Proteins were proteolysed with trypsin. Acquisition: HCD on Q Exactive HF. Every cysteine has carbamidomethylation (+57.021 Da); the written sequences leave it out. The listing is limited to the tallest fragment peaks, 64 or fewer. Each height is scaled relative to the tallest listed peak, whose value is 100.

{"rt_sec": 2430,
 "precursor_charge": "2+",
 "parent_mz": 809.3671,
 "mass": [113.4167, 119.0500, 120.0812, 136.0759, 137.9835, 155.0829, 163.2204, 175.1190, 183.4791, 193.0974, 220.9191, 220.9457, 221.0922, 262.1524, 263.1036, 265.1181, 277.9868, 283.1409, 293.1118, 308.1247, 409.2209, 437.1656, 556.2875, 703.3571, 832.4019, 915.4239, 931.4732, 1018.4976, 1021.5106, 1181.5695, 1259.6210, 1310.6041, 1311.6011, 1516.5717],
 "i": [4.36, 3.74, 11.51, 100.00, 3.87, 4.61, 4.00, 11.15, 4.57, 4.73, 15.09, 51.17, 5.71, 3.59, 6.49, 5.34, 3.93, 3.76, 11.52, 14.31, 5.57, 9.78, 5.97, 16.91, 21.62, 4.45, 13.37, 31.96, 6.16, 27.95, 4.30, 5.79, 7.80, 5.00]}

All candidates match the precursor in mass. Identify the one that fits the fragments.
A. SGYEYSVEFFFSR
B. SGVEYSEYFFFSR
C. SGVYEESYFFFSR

A
Number of matched b and y ions: 12 for A, 5 for B and 5 for C.

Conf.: confident, 99%
Interpreted peaks: F immonium (120.0812), Y immonium (136.0759), y1 (175.1190), int(GY-28) (193.0974), int(GY) (221.0922), y2 (262.1524), int(YE-28) (265.1181), int(YE) (293.1118), b3 (308.1247), y3 (409.2209), b4 (437.1656), y4 (556.2875), y5 (703.3571), y6 (832.4019), y7 (931.4732), y8 (1018.4976), y9 (1181.5695), y10 (1310.6041), y10 13C (1311.6011)